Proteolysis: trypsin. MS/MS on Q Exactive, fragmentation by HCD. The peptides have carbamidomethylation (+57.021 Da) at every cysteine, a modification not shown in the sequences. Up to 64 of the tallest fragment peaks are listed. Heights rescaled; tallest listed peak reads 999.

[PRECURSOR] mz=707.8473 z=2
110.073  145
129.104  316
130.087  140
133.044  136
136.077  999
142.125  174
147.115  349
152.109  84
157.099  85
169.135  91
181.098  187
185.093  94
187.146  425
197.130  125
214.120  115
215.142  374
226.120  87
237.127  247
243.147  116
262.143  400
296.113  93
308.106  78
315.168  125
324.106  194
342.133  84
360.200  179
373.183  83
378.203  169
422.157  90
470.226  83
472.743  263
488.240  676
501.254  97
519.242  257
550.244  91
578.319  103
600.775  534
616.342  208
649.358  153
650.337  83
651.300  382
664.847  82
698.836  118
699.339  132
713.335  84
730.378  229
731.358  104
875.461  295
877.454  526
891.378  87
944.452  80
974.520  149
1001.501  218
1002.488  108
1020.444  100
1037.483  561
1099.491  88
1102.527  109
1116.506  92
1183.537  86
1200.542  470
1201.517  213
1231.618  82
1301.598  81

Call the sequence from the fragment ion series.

Charge 2+ and m/z 707.8473 put the neutral mass of the precursor at 1413.680 Da.

y ladder, starting at 19.018 for water plus a proton, read from the C-terminus:
y1 147.115: +128.097 = K
y2 262.143: +115.028 = D
y4 488.240: +226.097 = a gap that could be E + P
y5 616.342: +128.102 = K
y6 730.378: +114.036 = N
y7 877.454: +147.076 = F
y8 1037.483: +160.029 = C(+57.02)
y9 1200.542: +163.059 = Y
y10 1301.598: +101.056 = T
Between the last y ion and the whole peptide (MH+): 113.09 = L/I

b series, N-terminal residue first, counted from a proton (1.007):
b2 215.142: +214.135 = a gap that could be L/I + T
b3 378.203: +163.061 = Y

What the steps support is LTYCFNK{226.097}DK; they leave the rest open. Each L may be isoleucine.

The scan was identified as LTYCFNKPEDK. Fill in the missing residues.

226.097 Da is PE, whose residues add up to 226.095.
Peptide mass: 1413.660 Da (calculated).

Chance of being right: 99%
Peak identities: 136.077 [imm Y]; 488.240 [y4]; 1037.483 [y8]; 600.775 [y9^2]; 877.454 [y7]; 1200.542 [y9]; 187.146 [a2]; 262.143 [y2]; 651.300 [y10^2]; 215.142 [b2]; 147.115 [y1]; 129.104 [y1-H2O]; 519.242 [y8^2]; 730.378 [y6]; 616.342 [y5]; 324.106 [int. YC]; 360.200 [b3-H2O]; 378.203 [b3]; 130.087 [y1-NH3]; 133.044 [imm C(cam)]; 699.339 [precursor-NH3^2]; 197.130 [b2-H2O]; 698.836 [precursor-H2O^2]; 243.147 [int. NK]; 1020.444 [y8-NH3]; 422.157 [int. CFN]; 1183.537 [y9-NH3]; 342.133 [int. PED]; 713.335 [y6-NH3]; 470.226 [y4-H2O]; 1301.598 [y10]